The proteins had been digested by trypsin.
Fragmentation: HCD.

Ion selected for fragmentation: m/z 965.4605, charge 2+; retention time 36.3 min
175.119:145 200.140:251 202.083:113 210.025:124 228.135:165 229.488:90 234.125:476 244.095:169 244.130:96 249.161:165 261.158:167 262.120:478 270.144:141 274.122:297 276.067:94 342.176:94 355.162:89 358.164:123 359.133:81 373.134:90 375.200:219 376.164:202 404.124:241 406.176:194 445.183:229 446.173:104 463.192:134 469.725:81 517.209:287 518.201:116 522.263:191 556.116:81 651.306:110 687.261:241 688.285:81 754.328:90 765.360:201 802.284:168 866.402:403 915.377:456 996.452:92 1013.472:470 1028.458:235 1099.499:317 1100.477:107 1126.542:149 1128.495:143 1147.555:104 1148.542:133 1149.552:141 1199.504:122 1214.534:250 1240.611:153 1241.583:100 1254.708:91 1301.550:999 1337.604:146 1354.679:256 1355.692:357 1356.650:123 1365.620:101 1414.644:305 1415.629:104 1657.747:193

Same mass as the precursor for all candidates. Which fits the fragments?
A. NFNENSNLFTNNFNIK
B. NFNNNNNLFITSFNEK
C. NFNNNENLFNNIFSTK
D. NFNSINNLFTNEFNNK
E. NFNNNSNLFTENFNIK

Answer: D, NFNSINNLFTNEFNNK. Matches among the b and y ions: 2 for A, 2 for B, 2 for C, 12 for D and 2 for E.

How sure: 99%
Assignments:
y2 261.158
y3 375.200
y4 522.263
y5 651.306
y6 765.360
y7 866.402
y8 1013.472
y9 1126.542
y10 1240.611
b2 262.120
b3 376.164
b4 463.192
y2-NH3 244.130
y8-NH3 996.452
y11-NH3 1337.604
b3-NH3 359.133
b4-H2O 445.183
b4-NH3 446.173
b10-H2O 1147.555
b10-NH3 1148.542
a2 234.125
internal-INN 342.176
b10-NH3 iso1 1149.552